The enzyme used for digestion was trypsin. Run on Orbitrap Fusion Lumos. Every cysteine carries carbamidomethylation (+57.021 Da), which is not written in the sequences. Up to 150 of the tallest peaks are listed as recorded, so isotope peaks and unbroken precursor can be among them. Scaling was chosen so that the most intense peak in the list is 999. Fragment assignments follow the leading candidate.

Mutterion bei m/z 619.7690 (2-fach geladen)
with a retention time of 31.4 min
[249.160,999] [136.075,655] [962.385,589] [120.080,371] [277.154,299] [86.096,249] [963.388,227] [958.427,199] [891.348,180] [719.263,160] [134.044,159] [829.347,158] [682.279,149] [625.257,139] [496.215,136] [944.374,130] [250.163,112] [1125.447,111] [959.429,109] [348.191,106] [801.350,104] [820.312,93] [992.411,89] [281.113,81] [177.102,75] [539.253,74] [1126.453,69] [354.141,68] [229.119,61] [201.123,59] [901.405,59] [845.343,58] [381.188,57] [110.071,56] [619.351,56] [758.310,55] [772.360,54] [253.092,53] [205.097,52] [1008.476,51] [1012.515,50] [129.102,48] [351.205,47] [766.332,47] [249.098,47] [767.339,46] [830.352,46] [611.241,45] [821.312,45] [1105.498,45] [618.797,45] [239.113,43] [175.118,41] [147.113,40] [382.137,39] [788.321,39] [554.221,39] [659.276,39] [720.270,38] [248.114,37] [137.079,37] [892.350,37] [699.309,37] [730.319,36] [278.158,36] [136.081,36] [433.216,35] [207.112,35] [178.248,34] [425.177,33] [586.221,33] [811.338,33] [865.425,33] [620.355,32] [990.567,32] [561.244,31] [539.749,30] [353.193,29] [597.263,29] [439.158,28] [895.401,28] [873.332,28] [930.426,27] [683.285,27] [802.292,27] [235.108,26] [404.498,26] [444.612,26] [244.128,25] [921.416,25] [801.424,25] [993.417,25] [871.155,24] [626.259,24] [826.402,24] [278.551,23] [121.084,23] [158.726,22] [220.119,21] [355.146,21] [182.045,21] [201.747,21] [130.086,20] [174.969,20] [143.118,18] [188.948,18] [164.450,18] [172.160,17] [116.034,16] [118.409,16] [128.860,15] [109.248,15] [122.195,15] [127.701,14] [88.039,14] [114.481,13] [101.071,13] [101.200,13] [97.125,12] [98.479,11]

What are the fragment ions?
86.10 is imm L/I, 88.04 is imm D, 110.07 is imm H, 116.03 is y1-H2O, 120.08 is imm F, 121.08 is imm F M+1, 134.04 is y1, 136.08 is imm Y, 137.08 is imm Y M+1, 177.10 is internal GF-CO, 205.10 is internal GF, 207.11 is internal YA-CO, 235.11 is internal YA, 239.11 is internal TH, 244.13 is internal AAT, 249.16 is a2, 250.16 is a2 M+1, 253.09 is internal HD, 277.15 is b2, 278.16 is b2 M+1, 281.11 is y2, 348.19 is b3, 354.14 is internal THD, 355.15 is internal THD M+1, 381.19 is internal AATH, 382.14 is internal HDE, 425.18 is internal ATHD, 439.16 is internal HDEG, 554.22 is y10-H2O 2+, 719.26 is y6, 720.27 is y6 M+1, 772.36 is b7, 820.31 is y7, 821.31 is y7 M+1, 873.33 is y8-H2O, 891.35 is y8, 892.35 is y8 M+1, 901.41 is b8, 930.43 is a9, 944.37 is y9-H2O, 958.43 is b9, 959.43 is b9 M+1, 962.39 is y9, 963.39 is y9 M+1, 1105.50 is b10, 1125.45 is y10, 1126.45 is y10 M+1

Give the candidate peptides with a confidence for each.
* LYAATHDEGFD (99%)

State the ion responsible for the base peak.
m/z 249.160 represents a2, namely the first 2 residues (LY), charge 1+, minus CO.

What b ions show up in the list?
b2, b3, b7, b8, b9 and b10.

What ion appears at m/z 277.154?
m/z 277.154 is labelled b2, which refers to the first 2 residues (LY), charge 1+.